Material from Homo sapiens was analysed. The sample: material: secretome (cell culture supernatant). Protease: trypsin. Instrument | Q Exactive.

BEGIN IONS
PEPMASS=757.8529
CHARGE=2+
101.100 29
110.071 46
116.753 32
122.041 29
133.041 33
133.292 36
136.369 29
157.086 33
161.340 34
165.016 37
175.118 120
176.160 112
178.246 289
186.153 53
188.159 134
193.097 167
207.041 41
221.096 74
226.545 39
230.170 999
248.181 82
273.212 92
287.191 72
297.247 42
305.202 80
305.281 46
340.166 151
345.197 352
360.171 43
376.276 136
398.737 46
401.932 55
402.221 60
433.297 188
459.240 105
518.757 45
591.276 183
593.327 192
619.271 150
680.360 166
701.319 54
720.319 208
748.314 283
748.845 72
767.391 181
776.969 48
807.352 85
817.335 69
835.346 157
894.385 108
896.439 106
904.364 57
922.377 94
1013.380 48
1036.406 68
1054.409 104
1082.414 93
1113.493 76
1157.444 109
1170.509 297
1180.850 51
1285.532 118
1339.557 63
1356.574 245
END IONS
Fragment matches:
- 376.276: y1+ +K(tmt)
- 433.297: y2+ +G
- 593.327: y3+ +C(cam)
- 680.360: y4+ +S
- 767.391: y5+ +S
- 896.439: y6+ +E
- 1113.493: y8+ +GC(cam)
- 1170.509: y9+ +G
- 345.197: b1+ +(tmt)-D
- 402.221: b2+ +G
- 459.240: b3+ +G
- 619.271: b4+ +C(cam)
- 748.314: b5+ +E
- 835.346: b6+ +S
- 922.377: b7+ +S
- 1082.414: b8+ +C(cam)
- 817.335: b6-H2O+
- 904.364: b7-H2O+
- 591.276: a4+
- 720.319: a5+
- 807.352: a6+
- 894.385: a7+
- 1054.409: a8+
- 748.845: precursor-H2O++
- 230.170: tag ion
Leading candidate: (tmt)-DGGC(cam)ESSC(cam)GK(tmt)
Match probability: 99%
Modifications: a TMT 6/10/11-plex tag on the N-terminus, carbamidomethylation on C4, carbamidomethylation on C8 and a TMT 6/10/11-plex tag on K10; Calculated mass: 1513.6907 Da; Matched intensity: 61%; Cleavages seen: 9 of 9; Taxon: Homo sapiens; Observed mass: 1513.691 Da